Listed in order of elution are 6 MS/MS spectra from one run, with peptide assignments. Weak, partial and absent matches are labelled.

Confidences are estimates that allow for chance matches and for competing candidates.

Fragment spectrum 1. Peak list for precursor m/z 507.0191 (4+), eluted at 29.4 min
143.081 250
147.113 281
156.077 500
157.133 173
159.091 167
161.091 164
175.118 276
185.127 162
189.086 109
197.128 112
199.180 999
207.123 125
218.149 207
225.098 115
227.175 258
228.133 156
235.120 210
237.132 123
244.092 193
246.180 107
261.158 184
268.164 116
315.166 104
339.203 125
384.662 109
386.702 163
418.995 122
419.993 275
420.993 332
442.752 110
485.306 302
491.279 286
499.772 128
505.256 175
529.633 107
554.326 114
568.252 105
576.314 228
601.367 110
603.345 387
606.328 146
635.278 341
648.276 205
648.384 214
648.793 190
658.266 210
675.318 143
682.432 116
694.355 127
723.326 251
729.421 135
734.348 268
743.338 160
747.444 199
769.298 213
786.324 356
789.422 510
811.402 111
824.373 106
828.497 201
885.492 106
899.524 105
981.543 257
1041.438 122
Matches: unknown

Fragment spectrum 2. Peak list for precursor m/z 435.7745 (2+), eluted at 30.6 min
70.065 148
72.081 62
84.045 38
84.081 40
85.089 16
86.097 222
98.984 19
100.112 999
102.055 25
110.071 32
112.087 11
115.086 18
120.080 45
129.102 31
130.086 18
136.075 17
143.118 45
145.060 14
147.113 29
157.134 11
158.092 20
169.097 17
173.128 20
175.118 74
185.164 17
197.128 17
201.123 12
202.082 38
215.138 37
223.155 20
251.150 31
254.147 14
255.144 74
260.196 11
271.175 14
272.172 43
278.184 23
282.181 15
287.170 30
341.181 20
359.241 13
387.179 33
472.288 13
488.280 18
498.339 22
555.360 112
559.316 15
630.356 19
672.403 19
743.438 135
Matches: unassigned

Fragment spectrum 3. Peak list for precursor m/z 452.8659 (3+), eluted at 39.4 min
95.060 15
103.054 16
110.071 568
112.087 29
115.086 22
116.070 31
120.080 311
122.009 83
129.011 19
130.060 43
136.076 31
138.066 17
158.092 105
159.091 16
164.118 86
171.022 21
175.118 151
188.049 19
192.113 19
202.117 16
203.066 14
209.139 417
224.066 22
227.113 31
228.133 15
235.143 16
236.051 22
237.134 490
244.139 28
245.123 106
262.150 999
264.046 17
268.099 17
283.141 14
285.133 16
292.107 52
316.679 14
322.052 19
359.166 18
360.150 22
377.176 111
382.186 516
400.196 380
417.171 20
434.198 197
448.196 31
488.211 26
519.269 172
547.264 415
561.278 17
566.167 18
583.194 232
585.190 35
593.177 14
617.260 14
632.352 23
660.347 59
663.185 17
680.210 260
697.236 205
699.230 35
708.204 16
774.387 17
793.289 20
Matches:
#1 HVYFINC[+45.9877]GDSR (0.90)
Explained peaks: {"y1+": 175.12, "y2+": 262.15, "y3+": 377.18, "y4+": 434.20, "y5+": 583.19, "y6+": 697.24, "b2+": 237.13, "b3+": 400.20, "b4+": 547.26, "b5+": 660.35, "b6+": 774.39, "y1-NH3+": 158.09, "y2-H2O+": 244.14, "y2-NH3+": 245.12, "y3-H2O+": 359.17, "y3-NH3+": 360.15, "y4-NH3+": 417.17, "y5-NH3+": 566.17, "y6-NH3+": 680.21, "y7-NH3+": 793.29, "b3-H2O+": 382.19, "a2+": 209.14, "a4+": 519.27, "a5+": 632.35, "int(DS)": 203.07, "int(IN)": 228.13, "int(NC[+45.9877]-CO)": 236.05, "int(NC[+45.9877])": 264.05, "int(C[+45.9877]GD)": 322.05, "imm H": 110.07, "imm R-NH3": 112.09, "imm F": 120.08, "imm Y": 136.08}

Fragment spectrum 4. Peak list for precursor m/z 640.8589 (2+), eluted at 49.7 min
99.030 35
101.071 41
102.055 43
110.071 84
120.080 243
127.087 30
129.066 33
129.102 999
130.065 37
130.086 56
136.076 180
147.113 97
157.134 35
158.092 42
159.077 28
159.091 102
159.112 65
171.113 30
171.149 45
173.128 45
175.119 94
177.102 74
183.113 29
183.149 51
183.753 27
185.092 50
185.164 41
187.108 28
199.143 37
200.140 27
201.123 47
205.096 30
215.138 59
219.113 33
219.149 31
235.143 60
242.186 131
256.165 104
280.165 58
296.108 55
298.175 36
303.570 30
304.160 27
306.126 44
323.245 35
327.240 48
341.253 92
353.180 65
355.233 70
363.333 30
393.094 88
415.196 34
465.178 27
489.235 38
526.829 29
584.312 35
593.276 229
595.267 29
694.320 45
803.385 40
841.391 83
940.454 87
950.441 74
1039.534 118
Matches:
#1 IKVVFTPSIC[+45.9877]K (0.90)
Explained peaks: {"y1+": 147.11, "y2+": 296.11, "y5+": 593.28, "y6+": 694.32, "y7+": 841.39, "y8+": 940.45, "y9+": 1039.53, "y10++": 584.31, "b2+": 242.19, "b3+": 341.25, "y1-H2O+": 129.10, "y1-NH3+": 130.09, "b3-H2O+": 323.25, "int(PSI-H2O)": 280.17, "int(PSI)": 298.18, "int(KVV)": 327.24, "imm F": 120.08}

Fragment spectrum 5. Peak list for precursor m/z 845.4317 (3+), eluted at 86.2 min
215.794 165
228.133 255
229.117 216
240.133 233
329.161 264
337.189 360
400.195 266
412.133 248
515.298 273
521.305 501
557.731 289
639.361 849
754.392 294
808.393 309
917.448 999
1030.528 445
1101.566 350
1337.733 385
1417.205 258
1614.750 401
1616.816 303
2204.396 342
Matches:
#1 AAWAPPAALAPASSGNAIYDFFIGR (0.90)
Explained peaks: {"y5+": 639.36, "y6+": 754.39, "y7+": 917.45, "y8+": 1030.53, "y9+": 1101.57, "b3+": 329.16, "b4+": 400.20, "int(PAA)": 240.13, "int(APPA)": 337.19, "int(PPAALA)": 521.31}

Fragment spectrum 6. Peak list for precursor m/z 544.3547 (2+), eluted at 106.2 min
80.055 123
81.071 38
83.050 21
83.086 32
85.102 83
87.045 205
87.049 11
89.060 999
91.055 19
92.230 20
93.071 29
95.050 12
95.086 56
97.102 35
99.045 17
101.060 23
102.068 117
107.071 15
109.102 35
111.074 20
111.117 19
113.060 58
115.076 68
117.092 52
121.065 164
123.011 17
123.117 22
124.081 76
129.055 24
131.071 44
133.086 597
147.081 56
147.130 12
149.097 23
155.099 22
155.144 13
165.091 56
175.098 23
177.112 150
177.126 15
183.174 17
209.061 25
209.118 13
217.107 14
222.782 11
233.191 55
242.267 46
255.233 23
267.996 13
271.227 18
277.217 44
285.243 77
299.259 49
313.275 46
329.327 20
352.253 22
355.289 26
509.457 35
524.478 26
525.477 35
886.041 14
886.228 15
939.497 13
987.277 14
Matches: not identified

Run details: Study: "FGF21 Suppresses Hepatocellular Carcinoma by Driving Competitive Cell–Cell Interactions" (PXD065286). Sample from Canis lupus familiaris. Sample details: strain: MDCK; material: cells; genotype: FLAG-tagged ASK1 stable expression with tetracycline-inducible Scrib shRNA; extract: biotin switch, anti-FLAG immunoprecipitation of ASK1, trypsin digest. Cleavage enzyme: trypsin. Measurements were performed with Q Exactive as the instrument.